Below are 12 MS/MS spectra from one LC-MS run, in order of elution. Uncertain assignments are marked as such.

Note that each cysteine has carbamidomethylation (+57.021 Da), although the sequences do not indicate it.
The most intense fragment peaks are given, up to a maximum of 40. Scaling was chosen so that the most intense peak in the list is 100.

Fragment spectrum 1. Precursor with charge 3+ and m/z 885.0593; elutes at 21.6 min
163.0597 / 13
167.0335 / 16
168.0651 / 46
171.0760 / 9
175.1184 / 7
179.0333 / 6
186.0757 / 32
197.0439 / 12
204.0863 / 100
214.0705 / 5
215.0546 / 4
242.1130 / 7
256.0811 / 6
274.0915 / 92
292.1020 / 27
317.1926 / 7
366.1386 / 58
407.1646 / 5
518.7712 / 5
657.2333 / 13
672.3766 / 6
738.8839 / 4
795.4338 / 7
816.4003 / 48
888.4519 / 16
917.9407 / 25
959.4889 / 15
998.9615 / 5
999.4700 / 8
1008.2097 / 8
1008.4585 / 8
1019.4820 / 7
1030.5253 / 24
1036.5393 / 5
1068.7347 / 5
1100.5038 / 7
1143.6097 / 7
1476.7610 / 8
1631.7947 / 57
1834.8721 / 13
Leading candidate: GQDSTIAASEQQVAAR and O-linked sugar of composition HexNAc2Hex2NeuAc1 (+1021.360 Da), position not fixed by the fragments, 0.90
Matched peaks:
175.1184	y_1
317.1926	y_3
672.3766	y_6
888.4519	y_8
959.4889	y_9
1030.5253	y_10
1143.6097	y_11
168.0651	ox HexNAc-2H2O
186.0757	ox HexNAc-H2O
204.0863	ox HexNAc
274.0915	ox NeuAc-H2O
292.1020	ox NeuAc
366.1386	ox HexHexNAc
657.2333	ox HexHexNAcNeuAc
816.4003	Y0^2
917.9407	Y1^2
1631.7947	Y0
1834.8721	Y1

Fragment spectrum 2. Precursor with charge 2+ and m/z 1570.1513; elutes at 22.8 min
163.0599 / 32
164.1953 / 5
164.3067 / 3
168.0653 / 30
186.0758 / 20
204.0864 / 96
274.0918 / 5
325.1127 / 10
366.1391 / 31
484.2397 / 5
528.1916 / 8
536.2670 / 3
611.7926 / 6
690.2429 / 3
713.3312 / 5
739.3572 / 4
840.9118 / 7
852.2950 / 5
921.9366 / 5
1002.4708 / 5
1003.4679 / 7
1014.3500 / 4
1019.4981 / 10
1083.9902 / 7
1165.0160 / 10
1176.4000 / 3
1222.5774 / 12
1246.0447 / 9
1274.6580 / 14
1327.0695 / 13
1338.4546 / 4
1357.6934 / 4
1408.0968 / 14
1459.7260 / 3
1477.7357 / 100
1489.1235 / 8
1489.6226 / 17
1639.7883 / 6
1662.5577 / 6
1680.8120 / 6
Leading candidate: not identified

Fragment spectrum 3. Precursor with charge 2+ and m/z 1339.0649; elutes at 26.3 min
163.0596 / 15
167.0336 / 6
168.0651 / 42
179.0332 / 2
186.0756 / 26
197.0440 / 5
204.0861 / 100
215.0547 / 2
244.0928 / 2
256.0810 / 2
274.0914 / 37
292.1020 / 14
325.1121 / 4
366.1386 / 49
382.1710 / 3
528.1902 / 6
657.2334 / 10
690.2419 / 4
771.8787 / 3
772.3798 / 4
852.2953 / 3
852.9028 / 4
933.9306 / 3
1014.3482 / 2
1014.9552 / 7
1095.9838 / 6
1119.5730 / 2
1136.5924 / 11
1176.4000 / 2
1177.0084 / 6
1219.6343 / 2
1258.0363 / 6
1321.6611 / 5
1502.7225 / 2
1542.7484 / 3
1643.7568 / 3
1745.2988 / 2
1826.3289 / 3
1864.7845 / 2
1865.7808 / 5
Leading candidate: no reliable match

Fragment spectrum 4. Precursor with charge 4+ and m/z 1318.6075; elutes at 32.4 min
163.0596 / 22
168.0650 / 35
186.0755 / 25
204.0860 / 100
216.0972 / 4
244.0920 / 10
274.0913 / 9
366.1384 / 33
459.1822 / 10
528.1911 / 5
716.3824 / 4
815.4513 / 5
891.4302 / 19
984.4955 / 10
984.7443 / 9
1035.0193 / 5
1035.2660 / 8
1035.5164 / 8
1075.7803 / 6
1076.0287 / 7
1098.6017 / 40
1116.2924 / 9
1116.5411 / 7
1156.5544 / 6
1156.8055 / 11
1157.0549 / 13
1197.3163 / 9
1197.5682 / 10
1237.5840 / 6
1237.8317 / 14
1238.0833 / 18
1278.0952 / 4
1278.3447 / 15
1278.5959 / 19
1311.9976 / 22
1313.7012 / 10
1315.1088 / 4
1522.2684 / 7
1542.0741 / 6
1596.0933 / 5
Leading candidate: unassigned

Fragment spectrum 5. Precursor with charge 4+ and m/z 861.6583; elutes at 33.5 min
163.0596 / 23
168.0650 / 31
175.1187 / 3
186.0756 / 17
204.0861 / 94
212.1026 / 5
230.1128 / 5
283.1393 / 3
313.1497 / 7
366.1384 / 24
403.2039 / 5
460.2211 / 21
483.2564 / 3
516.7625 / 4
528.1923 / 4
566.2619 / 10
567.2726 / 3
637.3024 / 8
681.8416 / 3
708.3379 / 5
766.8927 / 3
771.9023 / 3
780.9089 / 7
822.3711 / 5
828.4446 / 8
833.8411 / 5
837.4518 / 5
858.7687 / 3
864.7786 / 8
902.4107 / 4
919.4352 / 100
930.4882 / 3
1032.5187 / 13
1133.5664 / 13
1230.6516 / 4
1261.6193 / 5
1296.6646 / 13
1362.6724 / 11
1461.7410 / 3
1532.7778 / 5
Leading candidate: unidentified

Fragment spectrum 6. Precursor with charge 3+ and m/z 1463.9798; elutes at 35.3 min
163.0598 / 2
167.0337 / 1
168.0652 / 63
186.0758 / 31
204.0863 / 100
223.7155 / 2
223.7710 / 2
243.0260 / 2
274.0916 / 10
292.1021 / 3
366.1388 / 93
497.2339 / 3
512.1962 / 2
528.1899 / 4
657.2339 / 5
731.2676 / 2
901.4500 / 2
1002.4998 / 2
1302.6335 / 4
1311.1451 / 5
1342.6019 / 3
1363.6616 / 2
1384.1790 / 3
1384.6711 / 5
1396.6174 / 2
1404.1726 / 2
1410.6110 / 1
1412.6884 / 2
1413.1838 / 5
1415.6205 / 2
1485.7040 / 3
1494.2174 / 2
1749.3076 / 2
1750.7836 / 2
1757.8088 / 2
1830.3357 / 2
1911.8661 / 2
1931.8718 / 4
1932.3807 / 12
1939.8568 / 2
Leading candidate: not identified

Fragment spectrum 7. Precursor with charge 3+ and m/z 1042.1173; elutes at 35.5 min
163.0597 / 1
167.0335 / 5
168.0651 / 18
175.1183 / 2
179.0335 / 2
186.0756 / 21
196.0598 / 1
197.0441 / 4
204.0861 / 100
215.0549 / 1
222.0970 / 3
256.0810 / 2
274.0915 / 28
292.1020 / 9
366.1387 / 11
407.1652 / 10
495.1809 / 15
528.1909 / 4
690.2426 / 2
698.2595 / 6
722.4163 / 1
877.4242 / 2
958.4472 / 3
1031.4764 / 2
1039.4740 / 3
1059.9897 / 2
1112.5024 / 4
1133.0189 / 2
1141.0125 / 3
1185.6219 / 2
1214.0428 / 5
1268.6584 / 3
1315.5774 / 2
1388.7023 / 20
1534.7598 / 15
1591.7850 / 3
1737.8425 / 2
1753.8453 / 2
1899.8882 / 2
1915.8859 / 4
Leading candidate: SYN(HexNAc5Hex3Fuc1NeuAc1)VTSVLFR, 0.90
Backbone bonds with an ion: 2 of 9 | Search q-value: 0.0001
Matched peaks:
175.1183	y_1
722.4163	y_6
168.0651	ox HexNAc-2H2O
186.0756	ox HexNAc-H2O
204.0861	ox HexNAc
274.0915	ox NeuAc-H2O
292.1020	ox NeuAc
366.1387	ox HexHexNAc
528.1909	ox Hex2HexNAc
877.4242	Y3^2
958.4472	Y4^2
1039.4740	Y5^2
1185.6219	Y0
1388.7023	Y1
1534.7598	Y1+Fuc
1591.7850	Y2
1737.8425	Y2+Fuc
1753.8453	Y3
1915.8859	Y4

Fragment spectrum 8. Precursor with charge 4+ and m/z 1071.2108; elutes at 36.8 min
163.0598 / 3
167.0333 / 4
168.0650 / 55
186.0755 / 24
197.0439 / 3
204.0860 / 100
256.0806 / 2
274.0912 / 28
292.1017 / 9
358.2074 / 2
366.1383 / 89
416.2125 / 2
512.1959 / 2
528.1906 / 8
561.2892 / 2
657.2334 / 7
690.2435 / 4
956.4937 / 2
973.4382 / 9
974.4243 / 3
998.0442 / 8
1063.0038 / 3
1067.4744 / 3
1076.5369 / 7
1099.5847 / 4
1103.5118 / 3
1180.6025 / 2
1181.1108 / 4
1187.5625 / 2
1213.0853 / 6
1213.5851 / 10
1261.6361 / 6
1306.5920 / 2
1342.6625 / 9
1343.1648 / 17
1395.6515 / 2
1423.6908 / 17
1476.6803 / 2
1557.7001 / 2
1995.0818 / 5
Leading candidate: unassigned

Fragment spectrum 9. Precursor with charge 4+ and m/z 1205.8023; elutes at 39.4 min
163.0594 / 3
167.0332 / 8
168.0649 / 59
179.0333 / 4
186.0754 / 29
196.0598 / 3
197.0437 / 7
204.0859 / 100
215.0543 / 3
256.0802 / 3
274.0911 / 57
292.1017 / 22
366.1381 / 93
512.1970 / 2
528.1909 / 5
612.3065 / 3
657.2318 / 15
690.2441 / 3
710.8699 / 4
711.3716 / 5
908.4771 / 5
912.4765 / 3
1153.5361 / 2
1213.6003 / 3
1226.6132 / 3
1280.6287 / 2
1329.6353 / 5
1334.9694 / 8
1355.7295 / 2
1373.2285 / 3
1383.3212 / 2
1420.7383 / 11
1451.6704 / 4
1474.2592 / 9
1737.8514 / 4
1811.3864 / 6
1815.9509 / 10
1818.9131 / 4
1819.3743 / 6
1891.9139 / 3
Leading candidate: not identified

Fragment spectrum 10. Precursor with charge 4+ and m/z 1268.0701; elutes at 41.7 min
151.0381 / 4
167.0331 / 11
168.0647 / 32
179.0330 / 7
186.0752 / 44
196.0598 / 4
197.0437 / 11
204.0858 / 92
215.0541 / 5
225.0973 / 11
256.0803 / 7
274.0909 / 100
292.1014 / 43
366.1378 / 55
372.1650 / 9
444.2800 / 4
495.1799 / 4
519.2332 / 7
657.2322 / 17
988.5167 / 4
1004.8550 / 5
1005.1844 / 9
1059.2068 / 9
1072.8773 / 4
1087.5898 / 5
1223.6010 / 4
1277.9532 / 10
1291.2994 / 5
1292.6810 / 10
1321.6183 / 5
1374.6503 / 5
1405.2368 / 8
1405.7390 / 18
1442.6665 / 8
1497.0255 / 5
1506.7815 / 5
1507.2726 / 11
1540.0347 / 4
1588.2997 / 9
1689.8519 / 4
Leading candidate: none found

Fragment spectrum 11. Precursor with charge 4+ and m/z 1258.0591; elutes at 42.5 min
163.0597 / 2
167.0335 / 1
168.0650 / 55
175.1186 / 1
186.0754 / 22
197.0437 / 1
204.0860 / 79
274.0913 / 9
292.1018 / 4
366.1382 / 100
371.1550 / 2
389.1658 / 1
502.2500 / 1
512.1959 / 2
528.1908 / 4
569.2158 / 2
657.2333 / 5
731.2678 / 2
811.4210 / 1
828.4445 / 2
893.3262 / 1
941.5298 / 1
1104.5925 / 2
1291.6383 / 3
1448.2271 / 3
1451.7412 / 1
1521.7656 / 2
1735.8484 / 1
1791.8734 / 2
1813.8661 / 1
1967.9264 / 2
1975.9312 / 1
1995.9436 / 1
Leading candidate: not identified

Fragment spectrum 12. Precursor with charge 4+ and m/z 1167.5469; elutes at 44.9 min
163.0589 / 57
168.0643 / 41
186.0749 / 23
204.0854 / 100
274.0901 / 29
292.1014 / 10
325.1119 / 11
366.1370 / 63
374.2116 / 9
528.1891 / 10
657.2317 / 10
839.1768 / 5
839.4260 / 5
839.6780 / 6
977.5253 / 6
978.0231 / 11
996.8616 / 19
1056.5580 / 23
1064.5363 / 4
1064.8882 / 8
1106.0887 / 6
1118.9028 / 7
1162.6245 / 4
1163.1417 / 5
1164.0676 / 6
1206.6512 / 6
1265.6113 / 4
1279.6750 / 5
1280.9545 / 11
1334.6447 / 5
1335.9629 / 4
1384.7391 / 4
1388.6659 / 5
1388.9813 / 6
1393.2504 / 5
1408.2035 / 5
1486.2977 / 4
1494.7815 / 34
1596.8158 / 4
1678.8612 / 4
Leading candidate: LNFSLVGTPLSAFGNLRPVLAEDAQR carrying about 1882 Da of N-glycan of unsettled composition, 0.90
Matched peaks:
374.2116	y_3
977.5253	y_18^2
1056.5580	y_20^2
1106.0887	y_21^2
1162.6245	y_22^2
1279.6750	y_24^2
1206.6512	b_23^2
168.0643	ox HexNAc-2H2O
186.0749	ox HexNAc-H2O
204.0854	ox HexNAc
274.0901	ox NeuAc-H2O
292.1014	ox NeuAc
366.1370	ox HexHexNAc
528.1891	ox Hex2HexNAc
657.2317	ox HexHexNAcNeuAc
839.1768	Y3^4
996.8616	Y1^3
1393.2504	Y0^2
1494.7815	Y1^2
839.4260	Y3^4+i
839.6780	Y3^4+2i
978.0231	y_18^2+i

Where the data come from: The protease here was trypsin. Dissociation method: HCD.